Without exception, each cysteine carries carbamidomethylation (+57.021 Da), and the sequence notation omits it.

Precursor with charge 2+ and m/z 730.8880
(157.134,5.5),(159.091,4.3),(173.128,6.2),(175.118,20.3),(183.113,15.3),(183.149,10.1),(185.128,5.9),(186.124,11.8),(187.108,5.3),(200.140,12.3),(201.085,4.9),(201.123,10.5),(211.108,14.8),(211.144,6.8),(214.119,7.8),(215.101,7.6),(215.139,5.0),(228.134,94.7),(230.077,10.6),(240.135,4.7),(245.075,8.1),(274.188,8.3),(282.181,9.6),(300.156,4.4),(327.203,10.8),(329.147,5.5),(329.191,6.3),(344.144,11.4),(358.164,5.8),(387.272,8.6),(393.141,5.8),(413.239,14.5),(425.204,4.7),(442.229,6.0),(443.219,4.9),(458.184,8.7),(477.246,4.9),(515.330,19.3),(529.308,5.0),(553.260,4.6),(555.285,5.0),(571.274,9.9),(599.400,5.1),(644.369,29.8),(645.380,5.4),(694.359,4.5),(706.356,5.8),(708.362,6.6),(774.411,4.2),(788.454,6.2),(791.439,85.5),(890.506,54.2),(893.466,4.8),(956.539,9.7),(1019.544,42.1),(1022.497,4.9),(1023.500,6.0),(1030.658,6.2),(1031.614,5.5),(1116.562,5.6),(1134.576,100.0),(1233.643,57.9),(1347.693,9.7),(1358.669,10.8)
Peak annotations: [(175.118, "y1 +R"), (274.188, "y2 +V"), (387.272, "y3 +L"), (515.330, "y4 +Q"), (644.369, "y5 +E"), (791.439, "y6 +F"), (890.506, "y7 +V"), (1019.544, "y8 +E"), (1134.576, "y9 +D"), (1233.643, "y10 +V"), (1347.693, "y11 +N"), (228.134, "b2 +LN"), (327.203, "b3 +V"), (442.229, "b4 +D"), (571.274, "b5 +E"), (774.411, "y6-NH3"), (1116.562, "y9-H2O"), (211.108, "b2-NH3"), (425.204, "b4-NH3"), (553.260, "b5-H2O"), (200.140, "a2"), (186.124, "int. NV-CO"), (187.108, "int. VD-CO"), (214.119, "int. NV"), (215.101, "int. VD"), (245.075, "int. DE"), (329.147, "int. NVD"), (344.144, "int. VDE"), (458.184, "int. NVDE")]
Candidate sequences: {"LNVDEVFEQLVR": "99%"}
Error: -3.9 ppm
Explained intensity: 74%
Backbone bonds with an ion: 11 of 11
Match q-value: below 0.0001
Source protein: Ras-related protein R-Ras isoform X1 (Rras, A0A3L7HHL3)
Order not shown by the fragments: none

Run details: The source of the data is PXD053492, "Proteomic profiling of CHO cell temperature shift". The biological material was derived from Cricetulus griseus. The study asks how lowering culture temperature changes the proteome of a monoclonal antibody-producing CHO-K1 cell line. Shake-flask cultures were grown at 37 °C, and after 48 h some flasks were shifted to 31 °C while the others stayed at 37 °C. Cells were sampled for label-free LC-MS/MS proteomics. The sample: strain: CHO-K1 (monoclonal antibody producing); material: cells; medium: SFM-II; treatment: temperature shift to 31 °C. Digestion protease: trypsin. Fragmentation: HCD; instrument: Orbitrap Eclipse.